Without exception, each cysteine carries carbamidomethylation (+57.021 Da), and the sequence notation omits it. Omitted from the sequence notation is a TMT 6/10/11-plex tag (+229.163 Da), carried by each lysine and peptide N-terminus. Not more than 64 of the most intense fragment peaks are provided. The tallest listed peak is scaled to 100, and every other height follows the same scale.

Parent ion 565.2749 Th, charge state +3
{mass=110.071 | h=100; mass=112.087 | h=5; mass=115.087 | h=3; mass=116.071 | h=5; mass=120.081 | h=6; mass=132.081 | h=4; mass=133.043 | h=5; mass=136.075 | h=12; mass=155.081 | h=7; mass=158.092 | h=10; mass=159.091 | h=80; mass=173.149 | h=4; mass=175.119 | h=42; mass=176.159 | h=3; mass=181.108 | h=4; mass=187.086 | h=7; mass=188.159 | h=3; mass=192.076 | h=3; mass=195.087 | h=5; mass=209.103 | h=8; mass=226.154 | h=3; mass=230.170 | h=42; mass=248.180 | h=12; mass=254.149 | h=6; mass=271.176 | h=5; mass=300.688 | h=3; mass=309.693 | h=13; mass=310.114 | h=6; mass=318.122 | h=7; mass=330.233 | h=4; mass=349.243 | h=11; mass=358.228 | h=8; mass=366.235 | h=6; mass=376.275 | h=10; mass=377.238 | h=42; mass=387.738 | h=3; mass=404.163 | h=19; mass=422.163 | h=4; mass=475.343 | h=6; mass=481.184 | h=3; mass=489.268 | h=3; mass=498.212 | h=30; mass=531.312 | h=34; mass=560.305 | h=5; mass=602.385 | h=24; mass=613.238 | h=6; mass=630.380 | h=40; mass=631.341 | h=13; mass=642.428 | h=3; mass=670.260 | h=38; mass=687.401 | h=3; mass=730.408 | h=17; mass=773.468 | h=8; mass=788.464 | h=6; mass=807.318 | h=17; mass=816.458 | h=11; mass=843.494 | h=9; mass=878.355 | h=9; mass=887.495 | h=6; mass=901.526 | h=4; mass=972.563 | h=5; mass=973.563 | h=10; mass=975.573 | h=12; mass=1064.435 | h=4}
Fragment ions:
m/z 110.071: Imm-H
m/z 112.087: Imm-R-NH3
m/z 120.081: Imm-F
m/z 133.043: Imm-C(cam)
m/z 136.075: Imm-Y
m/z 155.081: internal PG
m/z 158.092: y1-NH3
m/z 159.091: Imm-W
m/z 175.119: y1
m/z 181.108: internal AH-CO
m/z 195.087: internal HG
m/z 209.103: internal AH
m/z 230.170: cleaved tag
m/z 254.149: internal PGV
m/z 310.114: internal HGD
m/z 318.122: y2-NH3
m/z 349.243: a1
m/z 377.238: b1
m/z 404.163: y6++
m/z 481.184: y3-NH3
m/z 498.212: y3
m/z 531.312: b3
m/z 602.385: a4
m/z 613.238: y4
m/z 630.380: b4
m/z 670.260: y5
m/z 788.464: a5
m/z 807.318: y6
m/z 816.458: b5
m/z 878.355: y7
m/z 887.495: b6
m/z 1064.435: y8
Proposed peptide: FPGVWAHGDYCR, near certain
PTMs: only the fixed ones
Formula: C75[13C]4H109N20[15N]O19S
Theoretical neutral mass: 1692.8034 Da
Precursor error: -0.3 ppm
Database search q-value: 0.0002
Source protein: Acetoacetyl-CoA synthetase (Aacs, Q9D2R0)
Protein's organism: Mus musculus
Observed mass: 1692.803 Da
Order not shown by the fragments: P2-G3, Y10-C11
Probable second peptide in the scan: QMAAVLLR [z=2] - b2 489.268, b3 560.305, b4 631.341, y6 642.428, b5 730.408, y7 773.468, b6 843.494

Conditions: The sample was prepared from Mus musculus. Sample details: material: primary lung fibroblasts; tmt channels: control, hypoosmotic, hyperosmotic, low temperature, high temperature (duplicates) mixed in one run. The sample was digested using trypsin. Setup: Q Exactive, HCD.